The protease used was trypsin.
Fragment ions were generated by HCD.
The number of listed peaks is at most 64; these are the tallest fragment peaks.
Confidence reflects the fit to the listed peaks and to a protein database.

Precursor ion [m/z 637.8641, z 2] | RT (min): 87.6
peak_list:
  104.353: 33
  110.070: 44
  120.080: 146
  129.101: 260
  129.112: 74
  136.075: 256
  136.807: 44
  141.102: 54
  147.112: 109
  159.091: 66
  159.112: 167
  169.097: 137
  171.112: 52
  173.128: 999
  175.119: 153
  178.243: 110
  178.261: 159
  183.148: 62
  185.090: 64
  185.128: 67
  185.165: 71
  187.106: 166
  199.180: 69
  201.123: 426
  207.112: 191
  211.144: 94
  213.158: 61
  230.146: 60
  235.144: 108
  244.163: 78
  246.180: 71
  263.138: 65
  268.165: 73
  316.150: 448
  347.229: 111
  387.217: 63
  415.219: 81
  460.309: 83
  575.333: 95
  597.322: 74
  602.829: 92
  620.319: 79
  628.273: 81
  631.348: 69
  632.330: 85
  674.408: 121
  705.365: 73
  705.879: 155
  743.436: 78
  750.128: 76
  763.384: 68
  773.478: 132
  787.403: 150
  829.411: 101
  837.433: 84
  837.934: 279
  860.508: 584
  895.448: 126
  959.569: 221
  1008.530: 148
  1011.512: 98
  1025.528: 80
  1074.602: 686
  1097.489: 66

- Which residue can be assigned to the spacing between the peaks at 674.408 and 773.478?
  Observed 99.070, residue mass 99.068, matched to valine (V).

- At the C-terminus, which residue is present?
  Lysine, i.e. K.

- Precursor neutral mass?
  With 1.00728 as the proton mass, (m/z − 1.00728) × 2 = 1273.714 Da.

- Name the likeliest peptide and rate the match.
    TVDVSVVDLTVK (near certain)

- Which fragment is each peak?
  129.101 y1-H2O; 147.112 y1; 159.112 int. VS-CO; 169.097 int. VS-H2O; 173.128 a2; 187.106 int. VS; 201.123 b2; 246.180 y2; 316.150 b3; 347.229 y3; 415.219 b4; 460.309 y4; 575.333 y5; 674.408 y6; 773.478 y7; 860.508 y8; 959.569 y9; 1074.602 y10

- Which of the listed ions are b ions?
  b2, b3 and b4.

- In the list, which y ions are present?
  y1, y2, y3, y4, y5, y6, y7, y8, y9 and y10.